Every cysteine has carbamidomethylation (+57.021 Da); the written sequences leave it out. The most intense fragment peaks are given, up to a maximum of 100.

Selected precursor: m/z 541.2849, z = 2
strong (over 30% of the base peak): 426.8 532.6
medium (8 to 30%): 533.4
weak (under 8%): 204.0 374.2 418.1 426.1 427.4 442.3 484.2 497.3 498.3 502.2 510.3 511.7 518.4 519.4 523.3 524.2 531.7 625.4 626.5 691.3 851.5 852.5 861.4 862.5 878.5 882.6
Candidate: QAEEHLAVGK [probable]
Error: -1.0 ppm
Intensity explained: 51%
Cleavages seen: 0 of 9
Organism: Myxococcus xanthus
Measured neutral mass: 1080.555 Da
Assigned peaks:
p-H2O 2+	532.6

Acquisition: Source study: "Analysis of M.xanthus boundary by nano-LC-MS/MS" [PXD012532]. Source species: Myxococcus xanthus DK 1622. Conditions of this sample: strain: DK1622; material: colony cells from interaction zone; medium: CTT agar (1.5%); pairing: wild type with wild type (non-boundary); genotype: wild type. Proteolytic enzyme: trypsin. MS instrument: LTQ Orbitrap Velos | fragmentation: CID. Low-resolution MS/MS; allow 0.5 m/z on fragment masses.